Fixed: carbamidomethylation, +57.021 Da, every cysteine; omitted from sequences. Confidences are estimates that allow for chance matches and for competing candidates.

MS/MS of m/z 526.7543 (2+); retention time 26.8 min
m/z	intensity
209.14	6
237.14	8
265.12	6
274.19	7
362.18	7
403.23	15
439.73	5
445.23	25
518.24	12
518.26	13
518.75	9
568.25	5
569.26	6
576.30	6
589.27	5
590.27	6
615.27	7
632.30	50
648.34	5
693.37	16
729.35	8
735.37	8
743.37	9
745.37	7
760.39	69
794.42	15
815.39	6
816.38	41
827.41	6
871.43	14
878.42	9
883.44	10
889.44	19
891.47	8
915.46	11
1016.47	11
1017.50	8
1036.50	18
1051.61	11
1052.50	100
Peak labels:
274.19  y2+
403.23  y3+
518.26  y4+
632.30  y5+
760.39  y6+
889.44  y7+
445.23  y7++
615.27  y5-NH3+
743.37  y6-NH3+
871.43  y7-H2O+
265.12  a2+
518.24  precursor-NH3++
1052.50  precursor+
Peptide call: YEKNDEVR, probability 0.99
Modified residues: none
Calculated monoisotopic mass: 1051.4934 Da
Error: +0.6 ppm
Intensity explained: 57%
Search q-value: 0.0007
Protein match: TonB-dependent outer membrane receptor ChvT (chvT, A0A0H3CCA6)
Neutral mass: 1051.494 Da
Residues whose order the peaks leave open: V7-R8

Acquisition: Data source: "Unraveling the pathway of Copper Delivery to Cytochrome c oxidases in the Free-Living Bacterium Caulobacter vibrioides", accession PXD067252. The sample comes from Caulobacter vibrioides NA1000. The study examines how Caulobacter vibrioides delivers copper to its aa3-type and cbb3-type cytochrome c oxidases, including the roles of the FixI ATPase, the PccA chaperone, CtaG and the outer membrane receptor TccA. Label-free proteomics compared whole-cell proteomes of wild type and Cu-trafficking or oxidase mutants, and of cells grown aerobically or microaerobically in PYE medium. Recorded for this sample: strain: NA1000; material: whole cells. Proteins were proteolysed with trypsin. Spectra were acquired on timsTOF Pro.